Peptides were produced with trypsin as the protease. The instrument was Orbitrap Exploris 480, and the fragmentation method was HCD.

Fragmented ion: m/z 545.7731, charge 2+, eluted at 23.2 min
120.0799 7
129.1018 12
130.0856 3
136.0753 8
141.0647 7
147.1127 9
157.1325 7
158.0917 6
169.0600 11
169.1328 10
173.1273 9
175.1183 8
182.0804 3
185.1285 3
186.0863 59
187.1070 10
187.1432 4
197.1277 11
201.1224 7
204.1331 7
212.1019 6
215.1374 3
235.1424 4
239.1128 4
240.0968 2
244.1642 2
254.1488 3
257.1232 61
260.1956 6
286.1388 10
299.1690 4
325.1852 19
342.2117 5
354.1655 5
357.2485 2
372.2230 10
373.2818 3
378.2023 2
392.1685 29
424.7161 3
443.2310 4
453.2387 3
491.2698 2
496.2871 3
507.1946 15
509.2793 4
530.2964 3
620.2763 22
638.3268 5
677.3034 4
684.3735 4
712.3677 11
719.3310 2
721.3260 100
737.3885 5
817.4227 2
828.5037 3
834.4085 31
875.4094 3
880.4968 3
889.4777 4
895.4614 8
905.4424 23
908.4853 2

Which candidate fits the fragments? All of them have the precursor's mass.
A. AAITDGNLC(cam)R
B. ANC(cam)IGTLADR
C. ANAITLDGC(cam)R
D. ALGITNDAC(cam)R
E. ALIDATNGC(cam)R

The answer is C.

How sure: fairly high, 90%
Assignments:
175.12,y1 +R
392.17,y3 +GC(cam)
507.19,y4 +D
620.28,y5 +L
721.33,y6 +T
834.41,y7 +I
905.44,y8 +A
186.09,b2 +AN
257.12,b3 +A
169.06,b2-NH3
239.11,b3-H2O
240.10,b3-NH3
453.24,b5-H2O
158.09,a2
157.13,AI-CO internal
185.13,AI internal
187.14,IT-CO internal
197.13,IT-H2O internal
215.14,IT internal
286.14,LDG internal
299.17,NAI internal